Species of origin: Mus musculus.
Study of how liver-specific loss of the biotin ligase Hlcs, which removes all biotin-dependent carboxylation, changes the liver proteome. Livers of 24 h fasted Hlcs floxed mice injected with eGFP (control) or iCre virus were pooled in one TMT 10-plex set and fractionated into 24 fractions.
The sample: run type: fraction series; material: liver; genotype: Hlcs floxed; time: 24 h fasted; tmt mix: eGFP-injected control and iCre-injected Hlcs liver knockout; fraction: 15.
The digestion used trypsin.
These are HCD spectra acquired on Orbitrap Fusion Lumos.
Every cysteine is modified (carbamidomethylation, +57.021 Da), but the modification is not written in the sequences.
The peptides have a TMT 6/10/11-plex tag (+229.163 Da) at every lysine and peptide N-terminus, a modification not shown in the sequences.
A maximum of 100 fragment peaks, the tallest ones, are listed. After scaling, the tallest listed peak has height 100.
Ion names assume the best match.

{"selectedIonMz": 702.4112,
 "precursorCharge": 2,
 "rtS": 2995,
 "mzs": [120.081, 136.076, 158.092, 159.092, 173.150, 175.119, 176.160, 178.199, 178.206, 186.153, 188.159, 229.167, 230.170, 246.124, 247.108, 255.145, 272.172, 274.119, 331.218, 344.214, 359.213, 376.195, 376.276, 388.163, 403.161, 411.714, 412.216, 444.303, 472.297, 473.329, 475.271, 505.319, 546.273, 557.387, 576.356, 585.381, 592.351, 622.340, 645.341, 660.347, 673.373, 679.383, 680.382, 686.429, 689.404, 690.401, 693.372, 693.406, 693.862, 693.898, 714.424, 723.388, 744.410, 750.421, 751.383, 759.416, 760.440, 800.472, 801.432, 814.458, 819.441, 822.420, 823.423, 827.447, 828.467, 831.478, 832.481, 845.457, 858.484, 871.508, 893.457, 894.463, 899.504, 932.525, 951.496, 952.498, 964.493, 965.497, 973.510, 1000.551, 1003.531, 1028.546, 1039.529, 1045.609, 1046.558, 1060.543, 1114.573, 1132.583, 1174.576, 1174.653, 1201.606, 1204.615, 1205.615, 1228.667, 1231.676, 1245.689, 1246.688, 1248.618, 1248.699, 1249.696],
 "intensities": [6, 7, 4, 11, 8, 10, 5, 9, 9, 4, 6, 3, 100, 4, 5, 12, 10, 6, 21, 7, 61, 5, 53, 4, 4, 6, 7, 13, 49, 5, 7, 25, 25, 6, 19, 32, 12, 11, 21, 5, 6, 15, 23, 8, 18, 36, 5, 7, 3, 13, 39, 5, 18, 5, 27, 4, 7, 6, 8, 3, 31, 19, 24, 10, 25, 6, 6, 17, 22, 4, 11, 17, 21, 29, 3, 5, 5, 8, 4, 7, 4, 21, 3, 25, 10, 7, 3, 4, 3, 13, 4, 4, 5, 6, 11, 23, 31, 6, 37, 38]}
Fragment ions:
230.170,whole tag
359.213,b(1)
376.276,y(1)
472.297,b(2)
714.424,b(4)
690.401,y(4)
585.381,b(3)
819.441,y(5)
932.525,y(6)
1045.609,y(7)
828.467,b(5)
505.319,y(2)
899.504,b(6)
1028.546,b(7)
331.218,a(1)
576.356,y(3)
693.898,p-NH3 2+
444.303,a(2)
801.432,y(5)-H2O
686.429,a(4)
693.406,p-H2O 2+
1000.551,a(7)
673.373,y(4)-NH3
800.472,a(5)
557.387,a(3)
871.508,a(6)
Plausible peptides:
1. ELLENAEK - very likely
2. EIIENAEK - long shot
These differ only by I and L, which have the same mass.
Neutral mass: 1402.808 Da | Order not shown by the fragments: none
Looks chimeric with: GTSFEAAATSGGSASSEK/3 at m/z 701.69, with b(3) 475.271, y(3) 592.351, b(4) 622.340, y(4) 679.383, y(5) 750.421, b(5) 751.383, b(6) 822.420, b(7) 893.457, y(8) 951.496, b(8) 964.493